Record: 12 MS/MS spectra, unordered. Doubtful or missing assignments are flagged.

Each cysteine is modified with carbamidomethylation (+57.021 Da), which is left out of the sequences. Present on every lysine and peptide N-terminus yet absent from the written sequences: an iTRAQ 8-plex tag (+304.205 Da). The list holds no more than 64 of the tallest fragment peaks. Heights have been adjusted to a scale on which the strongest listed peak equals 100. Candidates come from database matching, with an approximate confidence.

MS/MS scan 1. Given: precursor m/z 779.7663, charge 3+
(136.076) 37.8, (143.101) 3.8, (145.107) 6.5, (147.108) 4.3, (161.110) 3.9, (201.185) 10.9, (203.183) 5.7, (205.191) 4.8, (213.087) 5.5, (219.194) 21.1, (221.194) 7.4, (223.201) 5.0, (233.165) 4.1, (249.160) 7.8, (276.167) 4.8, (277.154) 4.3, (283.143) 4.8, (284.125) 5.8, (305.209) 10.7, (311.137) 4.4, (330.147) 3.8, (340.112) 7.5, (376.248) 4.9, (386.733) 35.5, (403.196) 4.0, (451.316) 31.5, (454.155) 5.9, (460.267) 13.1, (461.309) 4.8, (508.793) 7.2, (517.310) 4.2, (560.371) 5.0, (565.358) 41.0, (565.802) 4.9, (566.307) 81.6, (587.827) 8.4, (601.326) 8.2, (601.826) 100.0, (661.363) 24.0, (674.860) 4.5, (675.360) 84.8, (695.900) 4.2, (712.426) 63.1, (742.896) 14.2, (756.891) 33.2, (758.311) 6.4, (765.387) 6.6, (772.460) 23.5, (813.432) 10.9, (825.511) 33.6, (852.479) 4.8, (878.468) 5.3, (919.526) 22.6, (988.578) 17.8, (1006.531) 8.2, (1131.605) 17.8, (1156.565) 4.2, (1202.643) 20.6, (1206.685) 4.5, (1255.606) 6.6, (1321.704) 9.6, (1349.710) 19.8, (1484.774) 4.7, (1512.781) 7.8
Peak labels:
y1+	451.316
y2+	565.358
y3+	712.426
y4+	825.511
y5+	988.578
y7+	1206.685
y8+	1321.704
b1+	461.309
b4+	772.460
b4++	386.733
b5+	919.526
b5++	460.267
b6++	508.793
b7+	1131.605
b7++	566.307
b8+	1202.643
b8++	601.826
b9+	1349.710
b9++	675.360
b10+	1512.781
b10++	756.891
b11++	813.432
a10+	1484.774
int. PD	213.087
int. YL-CO	249.160
int. YL	277.154
int. FY-CO	283.143
int. PDA	284.125
int. FY	311.137
immonium Y	136.076
cleaved tag	305.209
Best hit: RVPDFPDAFYLFNK
Assignment confidence: confident, 99%
Runners-up: nothing close
Calculated mass: 2336.2779 Da; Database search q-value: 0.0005; From protein: Cytochrome c oxidase subunit 1 (cox1, F1DGN0); Protein positions: 452-465; Species: Phaeodactylum tricornutum; Stretches of unproven order: V2-D4

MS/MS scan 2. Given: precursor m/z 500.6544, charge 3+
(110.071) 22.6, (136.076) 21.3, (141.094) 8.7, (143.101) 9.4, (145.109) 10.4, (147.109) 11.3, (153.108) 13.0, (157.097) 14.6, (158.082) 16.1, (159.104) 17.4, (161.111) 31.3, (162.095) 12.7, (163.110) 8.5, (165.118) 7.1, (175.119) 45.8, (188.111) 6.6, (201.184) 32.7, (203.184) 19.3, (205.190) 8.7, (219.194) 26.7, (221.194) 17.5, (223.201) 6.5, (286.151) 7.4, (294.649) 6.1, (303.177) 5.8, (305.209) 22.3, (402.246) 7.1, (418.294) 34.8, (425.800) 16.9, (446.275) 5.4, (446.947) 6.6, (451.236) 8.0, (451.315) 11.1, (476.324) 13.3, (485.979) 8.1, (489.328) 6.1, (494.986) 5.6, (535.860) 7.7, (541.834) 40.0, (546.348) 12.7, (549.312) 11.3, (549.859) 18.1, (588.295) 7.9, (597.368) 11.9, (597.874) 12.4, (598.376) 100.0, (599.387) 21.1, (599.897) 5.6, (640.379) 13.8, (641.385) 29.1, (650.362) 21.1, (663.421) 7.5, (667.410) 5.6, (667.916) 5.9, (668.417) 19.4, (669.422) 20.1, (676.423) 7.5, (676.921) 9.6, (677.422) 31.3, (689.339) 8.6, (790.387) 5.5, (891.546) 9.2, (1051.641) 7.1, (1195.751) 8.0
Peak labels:
y1+	175.119
y2+	303.177
y3+	402.246
y4+	549.312
y5+	650.362
y6++	541.834
b1+	418.294
b2++	425.800
b3++	476.324
b4++	549.859
b5++	599.387
b6++	663.421
y2-NH3+	286.151
cleaved tag	305.209
Best hit: IKTFVQR
Assignment confidence: confident, 99%
Runners-up: nothing close
Calculated mass: 1498.9445 Da; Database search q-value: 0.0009; From protein: Phosphatidylinositol-specific phospholipase C X domain-containing protein (PTTT1_LOCUS50183, A0A8J9SIT8); Protein positions: 384-390; Species: Phaeodactylum tricornutum; Stretches of unproven order: none

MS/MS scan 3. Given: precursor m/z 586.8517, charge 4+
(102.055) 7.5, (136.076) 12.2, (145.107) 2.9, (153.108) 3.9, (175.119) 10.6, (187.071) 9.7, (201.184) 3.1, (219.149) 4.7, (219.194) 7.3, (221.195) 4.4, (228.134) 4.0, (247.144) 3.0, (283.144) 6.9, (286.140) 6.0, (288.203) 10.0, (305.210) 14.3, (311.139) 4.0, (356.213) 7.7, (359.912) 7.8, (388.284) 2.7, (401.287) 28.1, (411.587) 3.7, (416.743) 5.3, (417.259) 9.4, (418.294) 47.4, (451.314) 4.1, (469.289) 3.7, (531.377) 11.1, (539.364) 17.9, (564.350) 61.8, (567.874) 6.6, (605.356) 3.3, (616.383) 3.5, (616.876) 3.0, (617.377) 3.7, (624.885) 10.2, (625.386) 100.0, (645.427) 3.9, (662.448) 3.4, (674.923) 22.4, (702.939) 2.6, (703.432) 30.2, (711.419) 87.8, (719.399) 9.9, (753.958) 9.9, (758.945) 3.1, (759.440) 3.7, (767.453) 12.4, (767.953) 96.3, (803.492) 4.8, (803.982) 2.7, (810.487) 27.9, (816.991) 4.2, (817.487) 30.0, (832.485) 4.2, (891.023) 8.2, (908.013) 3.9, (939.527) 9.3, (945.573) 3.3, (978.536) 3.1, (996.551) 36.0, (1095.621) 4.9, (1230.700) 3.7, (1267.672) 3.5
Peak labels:
y1+	175.119
y2+	288.203
y3+	401.287
y4+	564.350
y5+	711.419
y5++	356.213
y6+	810.487
y7+	939.527
y8+	996.551
y9+	1095.621
y11+	1267.672
b1+	418.294
b2+	531.377
b3+	645.427
b4++	539.364
b5++	567.874
b6++	625.386
b7++	674.923
b8++	703.432
b9++	767.953
b10++	817.487
b11++	891.023
y8-H2O+	978.536
b6-H2O++	616.383
b6-NH3++	616.876
b9-H2O++	758.945
b9-NH3++	759.440
int. GE	187.071
int. VF-CO	219.149
int. IN	228.134
int. VF	247.144
int. FY-CO	283.144
int. VGE	286.140
int. FY	311.139
int. KGD	605.356
int. NKGD	719.399
immonium E	102.055
immonium Y	136.076
cleaved tag	305.210
b6-NH3++ 13C	617.377
Best hit: IINKGDVGEVFYIIR
Assignment confidence: confident, 99%
Runners-up: nothing close
Calculated mass: 2343.3776 Da; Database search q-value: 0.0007; From protein: cGMP-dependent protein kinase (PHATRDRAFT_3120, B7FQ87); Protein positions: 163-177; Species: Phaeodactylum tricornutum; Stretches of unproven order: none

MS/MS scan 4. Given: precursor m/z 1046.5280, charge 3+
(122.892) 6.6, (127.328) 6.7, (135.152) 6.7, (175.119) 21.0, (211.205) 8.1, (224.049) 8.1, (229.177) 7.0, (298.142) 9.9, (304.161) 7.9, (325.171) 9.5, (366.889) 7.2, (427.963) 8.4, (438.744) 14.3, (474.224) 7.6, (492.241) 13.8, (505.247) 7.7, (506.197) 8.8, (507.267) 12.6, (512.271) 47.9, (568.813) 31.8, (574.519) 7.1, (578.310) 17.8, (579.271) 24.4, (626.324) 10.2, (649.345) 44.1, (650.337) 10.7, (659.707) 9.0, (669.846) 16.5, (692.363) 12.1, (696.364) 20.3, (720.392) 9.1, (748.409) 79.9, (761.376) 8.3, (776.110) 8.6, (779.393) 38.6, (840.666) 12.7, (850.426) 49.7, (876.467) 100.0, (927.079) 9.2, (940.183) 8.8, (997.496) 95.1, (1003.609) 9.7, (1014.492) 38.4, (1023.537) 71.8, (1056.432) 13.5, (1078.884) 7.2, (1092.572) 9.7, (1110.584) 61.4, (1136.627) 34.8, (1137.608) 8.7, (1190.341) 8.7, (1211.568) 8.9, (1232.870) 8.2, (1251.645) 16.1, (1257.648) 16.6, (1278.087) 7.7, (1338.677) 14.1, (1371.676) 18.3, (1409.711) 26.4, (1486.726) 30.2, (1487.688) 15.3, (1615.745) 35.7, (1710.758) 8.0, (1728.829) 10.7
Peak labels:
y1+	175.119
y2+	304.161
y4+	492.241
y5+	579.271
y6+	692.363
y7+	779.393
y8+	850.426
y9+	997.496
y10+	1110.584
y11+	1257.648
y12+	1371.676
y13+	1486.726
y14+	1615.745
y15+	1728.829
b2+	507.267
b3+	578.310
b4+	649.345
b5+	748.409
b6+	876.467
b7+	1023.537
b8+	1136.627
b9+	1251.645
b10+	1338.677
b11+	1409.711
y4-H2O+	474.224
y7-H2O+	761.376
y10-H2O+	1092.572
Best hit: SDAAVQFIDSALEDNFIFASLSSTER
Assignment confidence: confident, 99%
Runners-up: nothing close
Calculated mass: 3136.5507 Da; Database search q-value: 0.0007; From protein: cGMP-dependent protein kinase (PHATRDRAFT_3120, B7FQ87); Protein positions: 2-27; Species: Phaeodactylum tricornutum; Stretches of unproven order: S1-D2, S23-T24

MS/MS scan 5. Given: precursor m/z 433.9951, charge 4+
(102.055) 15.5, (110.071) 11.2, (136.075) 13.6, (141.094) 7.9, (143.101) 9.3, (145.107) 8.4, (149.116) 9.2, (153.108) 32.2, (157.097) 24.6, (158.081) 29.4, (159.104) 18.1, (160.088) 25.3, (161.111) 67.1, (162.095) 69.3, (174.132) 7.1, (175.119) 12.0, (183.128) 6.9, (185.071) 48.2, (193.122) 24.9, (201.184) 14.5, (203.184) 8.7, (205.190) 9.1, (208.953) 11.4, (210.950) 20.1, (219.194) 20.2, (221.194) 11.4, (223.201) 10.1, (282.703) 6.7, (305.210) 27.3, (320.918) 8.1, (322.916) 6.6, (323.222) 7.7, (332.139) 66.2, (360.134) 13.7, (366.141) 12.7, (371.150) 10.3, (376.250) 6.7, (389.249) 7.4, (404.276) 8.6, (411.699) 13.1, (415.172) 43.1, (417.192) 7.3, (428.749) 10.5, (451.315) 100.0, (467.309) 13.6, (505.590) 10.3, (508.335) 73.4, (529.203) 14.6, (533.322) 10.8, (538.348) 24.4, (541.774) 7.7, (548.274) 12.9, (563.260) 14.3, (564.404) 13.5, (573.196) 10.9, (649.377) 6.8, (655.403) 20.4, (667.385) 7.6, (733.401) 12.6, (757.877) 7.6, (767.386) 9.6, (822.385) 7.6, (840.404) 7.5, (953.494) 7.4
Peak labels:
y1+	451.315
y2+	538.348
y3+	667.385
b4+	840.404
b5+	953.494
y3-H2O+	649.377
b4-H2O+	822.385
immonium E	102.055
immonium Y	136.075
cleaved tag	305.210
Best hit: EYNELLESK
Assignment confidence: possible, 45%
Runners-up: GTM(+15.99)ETLLESK (unlikely, 35%)

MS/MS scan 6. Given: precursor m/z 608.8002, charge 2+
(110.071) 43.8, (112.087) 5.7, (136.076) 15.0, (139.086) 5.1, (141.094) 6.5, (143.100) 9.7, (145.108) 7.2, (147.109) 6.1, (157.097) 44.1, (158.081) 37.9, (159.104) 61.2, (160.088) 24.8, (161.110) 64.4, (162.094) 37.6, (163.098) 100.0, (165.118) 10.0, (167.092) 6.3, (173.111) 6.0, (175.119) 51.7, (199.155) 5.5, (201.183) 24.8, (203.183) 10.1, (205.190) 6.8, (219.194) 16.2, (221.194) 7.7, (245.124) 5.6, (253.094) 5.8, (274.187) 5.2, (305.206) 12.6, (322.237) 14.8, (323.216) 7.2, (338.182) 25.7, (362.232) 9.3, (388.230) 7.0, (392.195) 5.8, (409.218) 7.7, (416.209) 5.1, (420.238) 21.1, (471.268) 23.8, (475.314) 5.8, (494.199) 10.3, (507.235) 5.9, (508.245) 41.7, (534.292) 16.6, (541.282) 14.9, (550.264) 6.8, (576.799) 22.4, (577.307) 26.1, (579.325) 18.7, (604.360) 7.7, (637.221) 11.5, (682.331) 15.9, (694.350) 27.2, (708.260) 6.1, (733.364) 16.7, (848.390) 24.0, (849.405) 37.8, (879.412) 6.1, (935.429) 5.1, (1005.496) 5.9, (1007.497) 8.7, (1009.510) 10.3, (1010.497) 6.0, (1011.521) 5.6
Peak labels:
y1+	175.119
y2+	274.187
y3+	388.230
b1+	420.238
b3+	682.331
y4-CH4SO+	471.268
y6-CH4SO+	733.364
b5-CH4SO+	879.412
precursor-CH4SO++	576.799
immonium R-NH3	112.087
Best hit: DFDM(+15.99)NVR
Assignment confidence: probable, 90%
Runners-up: nothing close
Calculated mass: 1215.5861 Da; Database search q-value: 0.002; From protein: NAD-dependent epimerase/dehydratase domain-containing protein (PTTT1_LOCUS29762, A0A8J9TFB8); Protein positions: 177-183; Species: Phaeodactylum tricornutum; Stretches of unproven order: F2-D3

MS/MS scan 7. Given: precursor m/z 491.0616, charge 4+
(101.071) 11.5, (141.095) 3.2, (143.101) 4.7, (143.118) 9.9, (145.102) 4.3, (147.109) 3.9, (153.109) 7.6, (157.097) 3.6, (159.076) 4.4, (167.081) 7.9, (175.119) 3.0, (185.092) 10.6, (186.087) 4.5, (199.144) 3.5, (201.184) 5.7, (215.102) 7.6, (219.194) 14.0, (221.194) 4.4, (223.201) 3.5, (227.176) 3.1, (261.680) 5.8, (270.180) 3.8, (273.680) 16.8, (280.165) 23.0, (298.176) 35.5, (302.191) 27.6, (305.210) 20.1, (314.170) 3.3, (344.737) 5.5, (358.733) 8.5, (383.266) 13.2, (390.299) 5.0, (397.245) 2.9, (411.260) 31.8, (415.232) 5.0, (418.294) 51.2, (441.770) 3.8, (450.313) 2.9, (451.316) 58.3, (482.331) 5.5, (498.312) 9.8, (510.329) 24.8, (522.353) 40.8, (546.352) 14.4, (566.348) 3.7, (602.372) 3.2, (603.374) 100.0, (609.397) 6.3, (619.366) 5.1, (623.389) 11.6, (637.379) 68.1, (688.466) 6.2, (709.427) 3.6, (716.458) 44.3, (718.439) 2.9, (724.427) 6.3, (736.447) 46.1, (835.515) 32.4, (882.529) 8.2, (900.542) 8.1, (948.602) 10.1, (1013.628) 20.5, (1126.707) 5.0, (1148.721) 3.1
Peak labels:
y1+	451.316
y2+	522.353
y2++	261.680
y3+	637.379
y4+	736.447
y5+	835.515
y6+	948.602
y8+	1148.721
y9++	623.389
b1+	418.294
b2+	546.352
b3+	603.374
b4+	716.458
b6+	900.542
b7+	1013.628
b8+	1126.707
y3-H2O+	619.366
y4-H2O+	718.439
y8-NH3++	566.348
b6-H2O+	882.529
a1+	390.299
a4+	688.466
int. PS-CO	157.097
int. PS-H2O	167.081
int. PS	185.092
int. QG	186.087
int. VV	199.144
int. VD	215.102
int. LI	227.176
int. IPS-H2O	280.165
int. IPS	298.176
int. VVD	314.170
int. IPSL	411.260
int. PSLIV	510.329
int. PSLIVV	609.397
immonium Q	101.071
cleaved tag	305.210
Best hit: IQGIPSLIVVDAK
Assignment confidence: confident, 99%
Runners-up: nothing close
Calculated mass: 1960.2182 Da; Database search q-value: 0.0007; From protein: Thioredoxin domain-containing protein (PTTT1_LOCUS10947, A0A8J9SYI2); Protein positions: 121-133; Species: Phaeodactylum tricornutum; Stretches of unproven order: none

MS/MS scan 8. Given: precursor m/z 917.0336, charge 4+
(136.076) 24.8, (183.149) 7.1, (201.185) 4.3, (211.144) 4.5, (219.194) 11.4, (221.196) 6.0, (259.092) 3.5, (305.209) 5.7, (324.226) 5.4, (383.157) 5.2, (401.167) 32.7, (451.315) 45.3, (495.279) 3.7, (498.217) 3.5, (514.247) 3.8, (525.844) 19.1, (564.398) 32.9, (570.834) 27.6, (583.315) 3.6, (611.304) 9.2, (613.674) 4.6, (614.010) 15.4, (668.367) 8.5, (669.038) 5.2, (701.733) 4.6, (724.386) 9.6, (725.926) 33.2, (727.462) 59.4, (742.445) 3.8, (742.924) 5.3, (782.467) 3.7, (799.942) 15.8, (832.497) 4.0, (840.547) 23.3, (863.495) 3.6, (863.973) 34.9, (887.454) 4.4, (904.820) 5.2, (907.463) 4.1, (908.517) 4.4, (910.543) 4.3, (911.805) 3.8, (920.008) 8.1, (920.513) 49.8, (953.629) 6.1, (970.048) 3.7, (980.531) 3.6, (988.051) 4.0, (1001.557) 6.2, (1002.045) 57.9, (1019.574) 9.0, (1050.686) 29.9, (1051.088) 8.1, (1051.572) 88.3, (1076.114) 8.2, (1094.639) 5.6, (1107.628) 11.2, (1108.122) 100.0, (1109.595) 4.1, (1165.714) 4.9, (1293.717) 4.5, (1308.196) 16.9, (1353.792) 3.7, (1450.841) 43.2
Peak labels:
y1+	451.315
y2+	564.398
y3+	727.462
y4+	840.547
y5+	953.629
y6+	1050.686
y6++	525.844
y7+	1165.714
y9+	1353.792
y10+	1450.841
y10++	725.926
y11++	782.467
b5++	570.834
b9++	799.942
b10++	863.973
b11++	920.513
b12++	1002.045
b13++	1051.572
b14++	1108.122
b18++	1308.196
int. IP-CO	183.149
int. IP	211.144
int. PLL	324.226
int. PSTD	401.167
int. PSTDP	498.217
int. PSTDPL	611.304
immonium Y	136.076
cleaved tag	305.209
Best hit: M(+15.99)ANAKPFVDQIYVIPSTDPLLYIK
Assignment confidence: probable, 90%
Runners-up: nothing close
Calculated mass: 3664.0718 Da; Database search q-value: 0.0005; From protein: SPX domain-containing protein (PTTT1_LOCUS46972, A0A8J9TLM3); Protein positions: 305-328; Species: Phaeodactylum tricornutum; Stretches of unproven order: M1-K5, P6-D9, S16-T17

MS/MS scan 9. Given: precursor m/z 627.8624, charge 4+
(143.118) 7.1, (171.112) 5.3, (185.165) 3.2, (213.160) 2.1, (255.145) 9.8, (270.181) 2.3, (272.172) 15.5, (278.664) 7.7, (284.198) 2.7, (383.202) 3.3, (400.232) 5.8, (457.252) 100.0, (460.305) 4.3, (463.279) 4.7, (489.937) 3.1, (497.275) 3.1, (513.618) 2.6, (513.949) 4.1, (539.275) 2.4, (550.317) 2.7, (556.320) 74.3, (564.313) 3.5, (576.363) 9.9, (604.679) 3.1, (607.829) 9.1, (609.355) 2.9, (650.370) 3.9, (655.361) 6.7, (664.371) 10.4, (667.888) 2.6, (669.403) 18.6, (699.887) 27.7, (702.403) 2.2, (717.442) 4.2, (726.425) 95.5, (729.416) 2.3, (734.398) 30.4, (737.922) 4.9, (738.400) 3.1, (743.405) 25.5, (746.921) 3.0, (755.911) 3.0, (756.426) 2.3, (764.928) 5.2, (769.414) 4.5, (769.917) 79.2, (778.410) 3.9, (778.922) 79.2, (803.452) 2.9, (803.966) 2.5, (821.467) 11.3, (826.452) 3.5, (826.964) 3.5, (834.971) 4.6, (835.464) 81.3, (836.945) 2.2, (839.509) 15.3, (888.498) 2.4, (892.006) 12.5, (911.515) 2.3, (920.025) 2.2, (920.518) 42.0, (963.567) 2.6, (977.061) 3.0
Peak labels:
y2+	272.172
y3+	400.232
y4+	457.252
y5+	556.320
y5++	278.664
y6+	669.403
y7+	726.425
y8+	839.509
b2+	463.279
b3+	576.363
b8++	564.313
b9++	607.829
b10++	664.371
b11++	699.887
b12++	743.405
b13++	778.922
b14++	835.464
b15++	892.006
b16++	920.518
b17++	977.061
y2-NH3+	255.145
y3-NH3+	383.202
b10-H2O++	655.361
b12-H2O++	734.398
b13-H2O++	769.917
b16-H2O++	911.515
int. LG-CO	143.118
int. LG	171.112
int. LV-CO	185.165
int. LV	213.160
int. GLV	270.181
int. LLG	284.198
Best hit: GTIPLM(+15.99)GHSLASALLGLVGQPR
Assignment confidence: confident, 99%
Runners-up: nothing close
Calculated mass: 2507.4201 Da; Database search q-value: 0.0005; From protein: Mitochondrial carrier (PTTT1_LOCUS53234, A0A8J9X8P5); Protein positions: 180-201; Species: Phaeodactylum tricornutum; Stretches of unproven order: G1-T2, P4-H8, P21-R22

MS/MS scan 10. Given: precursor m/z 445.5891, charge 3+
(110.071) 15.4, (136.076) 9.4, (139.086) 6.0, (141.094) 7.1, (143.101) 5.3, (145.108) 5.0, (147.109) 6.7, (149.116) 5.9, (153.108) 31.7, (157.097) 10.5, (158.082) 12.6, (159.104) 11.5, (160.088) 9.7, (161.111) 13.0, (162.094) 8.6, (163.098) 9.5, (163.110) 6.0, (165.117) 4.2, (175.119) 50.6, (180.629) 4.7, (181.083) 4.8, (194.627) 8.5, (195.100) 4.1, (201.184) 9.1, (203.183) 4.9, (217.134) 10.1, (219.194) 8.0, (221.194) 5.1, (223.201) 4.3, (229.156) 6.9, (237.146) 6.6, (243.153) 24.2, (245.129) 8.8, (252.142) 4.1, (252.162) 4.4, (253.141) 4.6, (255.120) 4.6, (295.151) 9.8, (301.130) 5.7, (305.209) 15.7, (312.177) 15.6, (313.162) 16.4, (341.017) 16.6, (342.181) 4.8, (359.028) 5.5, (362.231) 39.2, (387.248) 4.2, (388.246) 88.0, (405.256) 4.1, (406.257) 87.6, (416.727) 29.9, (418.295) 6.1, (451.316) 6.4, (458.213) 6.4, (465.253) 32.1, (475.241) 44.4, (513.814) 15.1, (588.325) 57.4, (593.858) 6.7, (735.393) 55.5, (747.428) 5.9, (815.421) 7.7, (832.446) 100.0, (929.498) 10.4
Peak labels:
y1+	175.119
y2+	312.177
y3+	475.241
y4+	588.325
y5+	735.393
y6+	832.446
y6++	416.727
y7+	929.498
y7++	465.253
b1+	406.257
b4+	747.428
y2-NH3+	295.151
y3-NH3+	458.213
y6-NH3+	815.421
int. PF-CO	217.134
int. PF	245.129
int. YH	301.130
int. PPF	342.181
immonium H	110.071
immonium Y	136.076
Best hit: TPPFLYHR
Assignment confidence: confident, 99%
Runners-up: nothing close
Calculated mass: 1333.7450 Da; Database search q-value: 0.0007; From protein: Nudix hydrolase domain-containing protein (PTTT1_LOCUS1639, A0A8J9WZC2); Protein positions: 86-93; Species: Phaeodactylum tricornutum; Stretches of unproven order: none

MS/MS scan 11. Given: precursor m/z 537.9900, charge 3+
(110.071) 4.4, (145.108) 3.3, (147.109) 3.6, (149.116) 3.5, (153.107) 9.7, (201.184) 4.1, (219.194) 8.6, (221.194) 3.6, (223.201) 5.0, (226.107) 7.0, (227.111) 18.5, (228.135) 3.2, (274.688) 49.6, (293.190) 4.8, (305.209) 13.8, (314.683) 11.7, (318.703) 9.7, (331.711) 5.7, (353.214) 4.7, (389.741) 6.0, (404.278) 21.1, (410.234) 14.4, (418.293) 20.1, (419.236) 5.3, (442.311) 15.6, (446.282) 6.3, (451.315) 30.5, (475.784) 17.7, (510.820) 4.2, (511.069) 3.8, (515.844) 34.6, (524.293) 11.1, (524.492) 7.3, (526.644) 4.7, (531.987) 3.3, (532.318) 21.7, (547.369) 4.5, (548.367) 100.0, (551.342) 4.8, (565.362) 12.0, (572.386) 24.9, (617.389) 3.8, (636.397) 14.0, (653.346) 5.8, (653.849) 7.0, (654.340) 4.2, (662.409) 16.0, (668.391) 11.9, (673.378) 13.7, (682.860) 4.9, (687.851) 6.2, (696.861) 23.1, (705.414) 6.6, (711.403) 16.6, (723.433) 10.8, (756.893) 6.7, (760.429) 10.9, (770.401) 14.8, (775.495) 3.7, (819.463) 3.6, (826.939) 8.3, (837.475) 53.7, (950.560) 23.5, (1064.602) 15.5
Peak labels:
y1+	451.315
y2+	548.367
y2++	274.688
y3+	662.409
y3++	331.711
y4+	775.495
b1+	418.293
b2+	565.362
b3+	636.397
b4+	723.433
b5+	837.475
b6+	950.560
b7+	1064.602
b4-H2O+	705.414
b5-H2O+	819.463
precursor-H2O+++	531.987
precursor-NH3+++	532.318
int. NL	228.135
cleaved tag	305.209
Best hit: IFASNLNPK
Assignment confidence: confident, 99%
Runners-up: nothing close
Calculated mass: 1610.9606 Da; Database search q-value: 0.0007; From protein: Bystin (PHATRDRAFT_13820, B7G2B7); Protein positions: 97-105; Species: Phaeodactylum tricornutum; Stretches of unproven order: none

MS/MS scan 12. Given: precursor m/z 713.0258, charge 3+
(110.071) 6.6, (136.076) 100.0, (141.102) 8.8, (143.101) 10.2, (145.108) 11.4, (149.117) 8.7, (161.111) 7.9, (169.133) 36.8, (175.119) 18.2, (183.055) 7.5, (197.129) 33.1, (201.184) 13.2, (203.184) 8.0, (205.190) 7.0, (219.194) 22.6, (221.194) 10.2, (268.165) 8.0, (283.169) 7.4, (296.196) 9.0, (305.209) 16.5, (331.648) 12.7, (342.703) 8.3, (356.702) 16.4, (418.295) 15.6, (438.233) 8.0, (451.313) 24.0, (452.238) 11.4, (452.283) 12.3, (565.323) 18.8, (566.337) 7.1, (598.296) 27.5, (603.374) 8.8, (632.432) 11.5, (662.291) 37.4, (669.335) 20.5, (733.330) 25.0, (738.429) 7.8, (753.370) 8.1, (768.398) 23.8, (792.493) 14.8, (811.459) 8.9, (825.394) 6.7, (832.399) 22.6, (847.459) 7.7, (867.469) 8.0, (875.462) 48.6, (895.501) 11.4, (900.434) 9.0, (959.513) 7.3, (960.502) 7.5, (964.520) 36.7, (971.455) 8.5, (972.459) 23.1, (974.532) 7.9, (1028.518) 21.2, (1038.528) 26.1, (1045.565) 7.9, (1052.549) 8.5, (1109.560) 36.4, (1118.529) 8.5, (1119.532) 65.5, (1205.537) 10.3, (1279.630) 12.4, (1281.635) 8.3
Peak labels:
y1+	175.119
y5+	662.291
y5++	331.648
y6+	733.330
y7+	832.399
y9+	1028.518
b2+	565.323
b4+	875.462
b5+	1038.528
b6+	1109.560
y5-CH4SO+	598.296
y6-CH4SO+	669.335
y7-CH4SO+	768.398
y8-CH4SO+	867.469
y9-CH4SO+	964.520
b4-CH4SO+	811.459
b5-CH4SO+	974.532
b6-CH4SO+	1045.565
int. APV	268.165
int. PVV	296.196
immonium Y	136.076
Best hit: M(+15.99)LFYYAPVVAPENM(+15.99)R
Assignment confidence: confident, 98%
Runners-up: nothing close
Calculated mass: 2136.0691 Da; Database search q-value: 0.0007; From protein: Uncharacterized protein (PHATR_43801, B5Y4C7); Protein positions: 266-280; Species: Phaeodactylum tricornutum; Stretches of unproven order: M1-L2, F3-Y4, P7-V8, P11-M14

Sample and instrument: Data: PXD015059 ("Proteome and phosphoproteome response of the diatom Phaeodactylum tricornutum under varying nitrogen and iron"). The sample comes from Phaeodactylum tricornutum. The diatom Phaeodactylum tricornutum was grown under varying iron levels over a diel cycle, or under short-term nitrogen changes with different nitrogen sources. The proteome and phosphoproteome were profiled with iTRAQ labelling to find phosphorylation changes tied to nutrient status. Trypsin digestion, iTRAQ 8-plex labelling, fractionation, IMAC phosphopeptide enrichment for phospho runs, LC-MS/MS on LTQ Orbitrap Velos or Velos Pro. Digestion of the proteins employed trypsin. Data were collected on LTQ Orbitrap Velos.